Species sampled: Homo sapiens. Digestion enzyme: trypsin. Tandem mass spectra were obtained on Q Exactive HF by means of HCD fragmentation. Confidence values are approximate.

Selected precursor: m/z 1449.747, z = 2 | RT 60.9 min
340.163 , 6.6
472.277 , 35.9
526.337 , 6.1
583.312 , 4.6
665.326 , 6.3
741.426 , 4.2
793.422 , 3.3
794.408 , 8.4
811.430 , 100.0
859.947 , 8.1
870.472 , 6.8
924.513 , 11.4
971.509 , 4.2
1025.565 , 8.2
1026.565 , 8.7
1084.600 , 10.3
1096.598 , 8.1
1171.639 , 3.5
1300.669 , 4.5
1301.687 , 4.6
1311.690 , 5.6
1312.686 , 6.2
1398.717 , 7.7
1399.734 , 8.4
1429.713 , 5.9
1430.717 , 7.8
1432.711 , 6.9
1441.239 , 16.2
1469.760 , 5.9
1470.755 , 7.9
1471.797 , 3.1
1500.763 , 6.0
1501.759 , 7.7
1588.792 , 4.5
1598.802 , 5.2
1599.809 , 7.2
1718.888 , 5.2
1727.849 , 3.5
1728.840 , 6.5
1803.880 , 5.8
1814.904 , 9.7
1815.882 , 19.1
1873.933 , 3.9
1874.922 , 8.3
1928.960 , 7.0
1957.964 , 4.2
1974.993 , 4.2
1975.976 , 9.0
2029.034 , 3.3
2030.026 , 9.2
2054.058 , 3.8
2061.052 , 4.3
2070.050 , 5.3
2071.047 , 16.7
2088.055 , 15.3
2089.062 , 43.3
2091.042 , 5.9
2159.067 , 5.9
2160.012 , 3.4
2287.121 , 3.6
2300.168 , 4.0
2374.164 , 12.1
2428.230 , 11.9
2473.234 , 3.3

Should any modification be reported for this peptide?
No.

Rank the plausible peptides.
LKGQVSQETLSEEASSQATLPNQPVEK 0.99

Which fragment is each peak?
internal-PNQ = 340.163, y4 = 472.277, b5 = 526.337, y5-NH3 = 583.312, internal-PNQPVE = 665.326, b7 = 741.426, y7-H2O = 793.422, b15 2+ = 794.408, y7 = 811.430, b8 = 870.472, y8 = 924.513, b9 = 971.509, y9 = 1025.565, y9 13C = 1026.565, b10 = 1084.600, y10 = 1096.598, b11 = 1171.639, b12 = 1300.669, y12 = 1311.690, y12 13C = 1312.686, y13 = 1398.717, b13 = 1429.713, b13 13C = 1430.717, parent-NH3 2+ = 1441.239, y14 = 1469.760, y14 13C = 1470.755, b14 = 1500.763, b14 13C = 1501.759, y15 = 1598.802, y15 13C = 1599.809, y16 = 1727.849, y16 13C = 1728.840, y17 = 1814.904, b18 = 1873.933, b18 13C = 1874.922, b19-NH3 = 1957.964, b19 = 1974.993, y19 = 2029.034, b20-H2O = 2070.050, b20-NH3 = 2071.047, b20 = 2088.055